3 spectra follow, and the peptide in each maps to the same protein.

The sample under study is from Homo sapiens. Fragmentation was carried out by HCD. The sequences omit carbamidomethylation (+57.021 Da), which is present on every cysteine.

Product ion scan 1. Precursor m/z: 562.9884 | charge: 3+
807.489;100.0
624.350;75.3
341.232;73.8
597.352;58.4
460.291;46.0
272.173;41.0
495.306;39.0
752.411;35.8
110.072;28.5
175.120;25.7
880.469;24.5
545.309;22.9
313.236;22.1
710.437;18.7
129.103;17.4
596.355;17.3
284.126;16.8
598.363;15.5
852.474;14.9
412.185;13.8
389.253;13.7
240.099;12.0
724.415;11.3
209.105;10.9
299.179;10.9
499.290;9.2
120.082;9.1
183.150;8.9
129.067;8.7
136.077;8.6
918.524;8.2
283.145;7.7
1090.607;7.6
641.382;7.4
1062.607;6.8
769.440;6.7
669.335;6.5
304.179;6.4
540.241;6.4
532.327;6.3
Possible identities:
1) RALPGEQQPLHALTR (99%)
Fragment matches: 175.120 = y1, 389.253 = y3, 460.291 = y4, 597.352 = y5, 299.179 = y5^2+, 710.437 = y6, 807.489 = y7, 341.232 = b3, 495.306 = b5, 624.350 = b6, 752.411 = b7, 880.469 = b8, 1090.607 = b10, 918.524 = y8-NH3, 313.236 = a3, 596.355 = a6, 724.415 = a7, 852.474 = a8, 1062.607 = a10, 209.105 = internal HA, 284.126 = internal PGE, 412.185 = internal PGEQ, 532.327 = internal PLHAL, 540.241 = internal PGEQQ, 110.072 = immonium H

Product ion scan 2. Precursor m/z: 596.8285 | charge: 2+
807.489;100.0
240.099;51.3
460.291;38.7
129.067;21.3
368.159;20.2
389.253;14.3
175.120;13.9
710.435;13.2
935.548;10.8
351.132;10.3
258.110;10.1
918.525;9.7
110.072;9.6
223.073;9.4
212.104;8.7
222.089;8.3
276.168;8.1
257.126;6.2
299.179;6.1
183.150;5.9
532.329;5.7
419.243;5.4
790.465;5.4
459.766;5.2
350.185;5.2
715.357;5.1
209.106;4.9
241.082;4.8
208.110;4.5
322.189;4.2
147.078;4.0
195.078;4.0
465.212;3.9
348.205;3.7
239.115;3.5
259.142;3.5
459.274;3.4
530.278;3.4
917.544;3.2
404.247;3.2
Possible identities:
1) EQQPLHALTR (99%)
Fragment matches: 175.120 = y1, 276.168 = y2, 389.253 = y3, 460.291 = y4, 299.179 = y5^2+, 710.435 = y6, 807.489 = y7, 404.247 = y7^2+, 935.548 = y8, 258.110 = b2, 259.142 = y2-NH3, 790.465 = y7-NH3, 917.544 = y8-H2O, 918.525 = y8-NH3, 459.274 = y8-H2O^2+, 459.766 = y8-NH3^2+, 240.099 = b2-H2O, 241.082 = b2-NH3, 368.159 = b3-H2O, 465.212 = b4-H2O, 715.357 = b6-H2O, 209.106 = internal HA, 257.126 = internal QQ, 322.189 = internal LHA, 348.205 = internal PLH, 419.243 = internal PLHA, 532.329 = internal PLHAL, 110.072 = immonium H

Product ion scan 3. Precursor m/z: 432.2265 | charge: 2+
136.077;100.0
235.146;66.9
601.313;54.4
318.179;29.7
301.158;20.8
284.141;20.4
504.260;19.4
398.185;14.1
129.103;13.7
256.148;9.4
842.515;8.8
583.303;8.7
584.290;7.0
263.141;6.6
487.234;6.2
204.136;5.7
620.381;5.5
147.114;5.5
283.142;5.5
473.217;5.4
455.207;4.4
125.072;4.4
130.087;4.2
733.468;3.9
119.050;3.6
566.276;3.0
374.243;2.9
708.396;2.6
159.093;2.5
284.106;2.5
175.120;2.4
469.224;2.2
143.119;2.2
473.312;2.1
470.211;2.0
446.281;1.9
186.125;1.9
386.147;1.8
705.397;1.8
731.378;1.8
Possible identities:
1) VYPWNGK (99%)
Fragment matches: 147.114 = y1, 204.136 = y2, 318.179 = y3, 504.260 = y4, 601.313 = y5, 301.158 = y5^2+, 263.141 = b2, 129.103 = y1-H2O, 130.087 = y1-NH3, 186.125 = y2-H2O, 487.234 = y4-NH3, 584.290 = y5-NH3, 235.146 = a2, 256.148 = internal PW-CO, 284.141 = internal PW, 398.185 = internal PWN, 455.207 = internal PWNG, 136.077 = immonium Y, 159.093 = immonium W

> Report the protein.
Insulin-like growth factor-binding protein 1 (IGFBP1, P08833).

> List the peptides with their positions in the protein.
RALPGEQQPLHALTR (85-99), EQQPLHALTR (90-99), VYPWNGK (231-237).

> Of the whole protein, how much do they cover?
Sequence coverage: 22/259 residues, 8%.